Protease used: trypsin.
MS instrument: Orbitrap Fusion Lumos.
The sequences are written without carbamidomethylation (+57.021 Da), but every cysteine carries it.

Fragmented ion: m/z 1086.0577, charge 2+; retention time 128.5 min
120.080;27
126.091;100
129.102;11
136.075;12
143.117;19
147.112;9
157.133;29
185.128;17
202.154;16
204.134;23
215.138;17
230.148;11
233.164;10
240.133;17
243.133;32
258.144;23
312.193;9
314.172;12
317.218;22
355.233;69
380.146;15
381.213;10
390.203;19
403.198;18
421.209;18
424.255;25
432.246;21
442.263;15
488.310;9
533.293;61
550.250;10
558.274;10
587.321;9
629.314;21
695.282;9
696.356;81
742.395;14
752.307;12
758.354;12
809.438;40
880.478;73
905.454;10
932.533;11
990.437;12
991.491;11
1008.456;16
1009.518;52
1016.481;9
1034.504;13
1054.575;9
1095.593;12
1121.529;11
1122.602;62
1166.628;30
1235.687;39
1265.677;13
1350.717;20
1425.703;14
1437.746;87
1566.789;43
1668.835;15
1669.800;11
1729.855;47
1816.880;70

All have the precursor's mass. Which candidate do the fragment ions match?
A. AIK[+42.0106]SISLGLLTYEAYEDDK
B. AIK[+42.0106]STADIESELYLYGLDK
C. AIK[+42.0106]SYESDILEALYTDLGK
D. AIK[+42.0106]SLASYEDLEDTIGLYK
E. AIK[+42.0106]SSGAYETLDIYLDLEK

Answer: C (AIK[+42.0106]SYESDILEALYTDLGK). The number of matched b and y ions is 6 for A, 7 for B, 19 for C, 7 for D and 7 for E.

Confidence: 0.90
Peaks accounted for: 126.09 [imm(K(ac)-NH3)], 129.10 [y1-H2O], 136.08 [imm(Y)], 143.12 [imm(K(ac))], 147.11 [y1], 157.13 [a2], 185.13 [b2], 204.13 [y2], 215.14 [internal LE-CO], 230.15 [internal K[+42.0106]S-CO], 240.13 [internal K[+42.0106]S-H2O], 243.13 [internal LE], 258.14 [internal K[+42.0106]S], 314.17 [internal LEA], 317.22 [y3], 355.23 [b3], 380.15 [internal SYE], 403.20 [internal K[+42.0106]SY-H2O], 421.21 [internal K[+42.0106]SY], 424.26 [b4-H2O], 432.25 [y4], 442.26 [b4], 533.29 [y5], 550.25 [internal K[+42.0106]SYE], 587.32 [b5-H2O], 696.36 [y6], 809.44 [y7], 880.48 [y8], 1009.52 [y9], 1122.60 [y10], 1235.69 [y11], 1350.72 [y12], 1437.75 [y13], 1566.79 [y14], 1729.86 [y15], 1816.88 [y16]